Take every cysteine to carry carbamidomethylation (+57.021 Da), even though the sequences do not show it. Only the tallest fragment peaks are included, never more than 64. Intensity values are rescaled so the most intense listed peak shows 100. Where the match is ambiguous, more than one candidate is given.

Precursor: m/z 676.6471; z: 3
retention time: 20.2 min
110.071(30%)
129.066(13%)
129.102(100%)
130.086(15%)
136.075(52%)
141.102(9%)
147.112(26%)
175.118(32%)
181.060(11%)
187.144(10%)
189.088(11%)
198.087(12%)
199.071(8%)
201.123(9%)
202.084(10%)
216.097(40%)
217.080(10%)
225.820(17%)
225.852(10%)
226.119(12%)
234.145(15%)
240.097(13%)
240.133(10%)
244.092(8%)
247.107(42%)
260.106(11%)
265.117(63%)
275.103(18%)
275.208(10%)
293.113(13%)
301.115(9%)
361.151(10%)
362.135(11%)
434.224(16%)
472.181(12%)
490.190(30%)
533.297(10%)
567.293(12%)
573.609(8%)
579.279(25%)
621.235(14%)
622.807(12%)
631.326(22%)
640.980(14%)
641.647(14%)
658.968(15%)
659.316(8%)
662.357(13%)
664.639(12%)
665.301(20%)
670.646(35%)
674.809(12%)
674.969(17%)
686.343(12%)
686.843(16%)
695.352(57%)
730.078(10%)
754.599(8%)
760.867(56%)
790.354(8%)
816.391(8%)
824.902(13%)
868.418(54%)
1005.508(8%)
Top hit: EYSQMQQQN(deam)TQKVEASK (moderate); EYSQMQQQNTQ(deam)KVEASK (very low)
Peak annotations (best match): 129.10 is y1-H2O+, 130.09 is y1-NH3+, 136.08 is immonium Y, 147.11 is y1+, 189.09 is N(deam)T-CO internal, 198.09 is SQ-H2O internal, 199.07 is N(deam)T-H2O internal, 216.10 is SQ internal, 217.08 is N(deam)T internal, 234.15 is y2+, 244.09 is QN(deam) internal, 260.11 is QM internal, 265.12 is a2+, 275.10 is b2-H2O+, 293.11 is b2+, 362.14 is b3-H2O+, 434.22 is y4+, 490.19 is b4-H2O+, 533.30 is y5+, 567.29 is y10++, 579.28 is y15+++, 621.24 is b5-H2O+, 622.81 is y11-NH3++, 631.33 is y11++, 670.65 is precursor-H2O+++, 686.34 is y12-H2O++, 686.84 is y12-NH3++, 695.35 is y12++, 760.87 is y13++, 816.39 is y14-NH3++, 824.90 is y14++, 868.42 is y15++

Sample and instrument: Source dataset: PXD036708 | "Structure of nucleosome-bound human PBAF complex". The biological source of the sample is Homo sapiens. Recorded for this sample: strain: Expi293F; material: purified recombinant PBAF complex bound to acetylated nucleosome; treatment: DSS cross-linking with ADP-BeF3. The digestion used trypsin. Acquisition: HCD on Q Exactive.